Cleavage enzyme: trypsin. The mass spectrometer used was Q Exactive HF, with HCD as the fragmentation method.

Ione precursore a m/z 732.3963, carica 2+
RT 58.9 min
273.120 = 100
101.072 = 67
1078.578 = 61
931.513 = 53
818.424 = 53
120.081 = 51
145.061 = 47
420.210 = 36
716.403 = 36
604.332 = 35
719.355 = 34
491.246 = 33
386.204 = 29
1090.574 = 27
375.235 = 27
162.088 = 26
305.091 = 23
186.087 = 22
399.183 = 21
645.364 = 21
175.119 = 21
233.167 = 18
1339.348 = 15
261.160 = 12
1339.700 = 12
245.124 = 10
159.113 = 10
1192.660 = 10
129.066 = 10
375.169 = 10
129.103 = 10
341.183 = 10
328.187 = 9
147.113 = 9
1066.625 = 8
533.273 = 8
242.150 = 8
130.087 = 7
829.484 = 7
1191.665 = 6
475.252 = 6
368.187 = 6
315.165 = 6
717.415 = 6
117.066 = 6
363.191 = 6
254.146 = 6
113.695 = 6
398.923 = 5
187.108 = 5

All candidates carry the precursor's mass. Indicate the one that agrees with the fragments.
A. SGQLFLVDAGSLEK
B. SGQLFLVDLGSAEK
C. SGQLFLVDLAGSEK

C: SGQLFLVDLAGSEK.

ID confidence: 99%
Labelled peaks:
101.07	immonium Q
117.07	a2
120.08	immonium F
129.07	internal AG
129.10	y1-H2O
130.09	y1-NH3
145.06	b2
147.11	y1
186.09	internal GQ
233.17	internal LF-CO
242.15	internal QL
245.12	a3
261.16	internal LF
273.12	b3
328.19	internal LVD
363.19	y3
386.20	b4
420.21	y4
491.25	y5
533.27	b5
604.33	y6
719.36	y7
818.42	y8
931.51	y9
1078.58	y10
1191.67	y11